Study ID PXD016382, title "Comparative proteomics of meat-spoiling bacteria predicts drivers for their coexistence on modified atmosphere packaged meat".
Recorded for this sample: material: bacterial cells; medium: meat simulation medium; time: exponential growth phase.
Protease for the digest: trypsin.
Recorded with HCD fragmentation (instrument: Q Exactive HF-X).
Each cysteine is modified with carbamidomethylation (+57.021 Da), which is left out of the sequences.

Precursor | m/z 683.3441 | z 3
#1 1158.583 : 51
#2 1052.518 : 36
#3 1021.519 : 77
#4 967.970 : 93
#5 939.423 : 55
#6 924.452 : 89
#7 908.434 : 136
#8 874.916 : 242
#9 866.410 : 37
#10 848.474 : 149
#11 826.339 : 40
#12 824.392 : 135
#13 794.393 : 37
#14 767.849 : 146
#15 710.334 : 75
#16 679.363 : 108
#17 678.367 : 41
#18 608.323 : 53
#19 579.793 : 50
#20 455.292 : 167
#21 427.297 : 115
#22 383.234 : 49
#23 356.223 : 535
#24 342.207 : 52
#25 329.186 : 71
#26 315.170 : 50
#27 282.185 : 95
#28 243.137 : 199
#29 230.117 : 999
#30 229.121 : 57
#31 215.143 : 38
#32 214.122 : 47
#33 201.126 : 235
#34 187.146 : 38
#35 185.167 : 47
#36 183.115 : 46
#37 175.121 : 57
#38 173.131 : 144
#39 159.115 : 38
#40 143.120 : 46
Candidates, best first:
  LSVTLDTCHINDAGYNVR (firm)
Chemical formula: C86H138N26O30S
Precursor error: +15.2 ppm
Matched intensity: 45%
Bonds covered: 13 of 17
Taxon: Carnobacterium maltaromaticum
Observed mass: 2047.010 Da
Marked peaks:
173.131 → a2
175.121 → y1
183.115 → b2-H2O
187.146 → TL-CO internal
201.126 → b2
214.122 → NV internal
215.143 → TL internal
229.121 → LD internal
282.185 → b3-H2O
383.234 → b4-H2O
579.793 → y10²⁺
608.323 → y5
679.363 → y6
710.334 → y12²⁺
767.849 → y13²⁺
794.393 → y7
824.392 → y14²⁺
866.410 → y15-NH3²⁺
874.916 → y15²⁺
908.434 → y8
924.452 → y16²⁺
967.970 → y17²⁺
1021.519 → y9
1158.583 → y10